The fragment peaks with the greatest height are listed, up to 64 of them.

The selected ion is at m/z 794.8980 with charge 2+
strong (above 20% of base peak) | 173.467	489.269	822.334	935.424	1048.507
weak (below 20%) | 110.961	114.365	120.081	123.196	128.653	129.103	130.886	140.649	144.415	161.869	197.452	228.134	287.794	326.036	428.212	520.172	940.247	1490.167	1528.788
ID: AEINILLC(cm)GDPGTSK
Confidence in the match: probable
Mods: carboxymethylation on C8; Calculated monoisotopic mass: 1587.7814 Da; Cleavages seen: 5 of 14; Source protein: DNA replication licensing factor MCM4 (MCM4, P33991); Protein's organism: Homo sapiens; Precursor neutral mass: 1587.781 Da; Residues whose order the peaks leave open: A1-N4, C8-D10, P11-K15
Peak annotations: 489.269 is y5 | 822.334 is y8 | 935.424 is y9 | 1048.507 is y10 | 428.212 is b4 | 129.103 is y1-H2O

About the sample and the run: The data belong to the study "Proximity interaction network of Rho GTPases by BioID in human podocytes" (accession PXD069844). The sample was prepared from Homo sapiens. The sample: material: immortalized podocytes, streptavidin pulldown. Enzyme: trypsin. MS/MS acquired on Orbitrap Fusion.